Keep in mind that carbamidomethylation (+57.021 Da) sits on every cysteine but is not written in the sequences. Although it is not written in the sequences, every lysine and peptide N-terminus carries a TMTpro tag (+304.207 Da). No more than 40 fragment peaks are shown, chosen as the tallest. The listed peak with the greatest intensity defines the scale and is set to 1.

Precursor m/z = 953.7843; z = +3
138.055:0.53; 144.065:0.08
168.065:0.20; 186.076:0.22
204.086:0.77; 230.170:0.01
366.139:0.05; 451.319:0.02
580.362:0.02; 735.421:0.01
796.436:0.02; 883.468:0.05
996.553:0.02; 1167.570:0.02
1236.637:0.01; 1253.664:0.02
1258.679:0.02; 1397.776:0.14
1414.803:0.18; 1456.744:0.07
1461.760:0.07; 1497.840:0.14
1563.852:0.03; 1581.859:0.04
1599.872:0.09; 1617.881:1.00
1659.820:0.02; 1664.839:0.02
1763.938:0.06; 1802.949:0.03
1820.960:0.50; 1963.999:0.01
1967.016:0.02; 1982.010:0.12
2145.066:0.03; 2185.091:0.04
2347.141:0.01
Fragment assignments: y1+ +K 451.319; y2+ +E 580.362; y4+ +SE 796.436; y5+ +S 883.468; y6+ +I 996.553; oxonium HexNAc fragment 138.055; oxonium HexNAc fragment 144.065; oxonium HexNAc-2H2O 168.065; oxonium HexNAc-H2O 186.076; oxonium HexNAc 204.086; oxonium HexHexNAc 366.139; Y0+ 1414.803; Y1+ 1617.881; Y1+Fuc+ 1763.938; Y2+ 1820.960; Y2+Fuc+ 1967.016; Y4+ 2145.066
Likeliest peptide: N[+1444.5339]ISSEEK
Match confidence: strong, 90%
Not ruled out: none
Theoretical neutral mass: 2858.3299 Da
Precursor error: +0.4 ppm
Matched intensity: 80%
Taxon: Rattus norvegicus
Neutral mass: 2858.331 Da

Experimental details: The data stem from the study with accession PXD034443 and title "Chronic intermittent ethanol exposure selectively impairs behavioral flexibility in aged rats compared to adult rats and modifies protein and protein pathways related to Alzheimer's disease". Species of origin: Rattus norvegicus. Experimental condition: material: hippocampus; time: young adult (8 weeks old at start); tmt mix: ethanol gavage and water gavage rats; fraction: 18. The digest was prepared with trypsin. Source instrument: Q Exactive HF.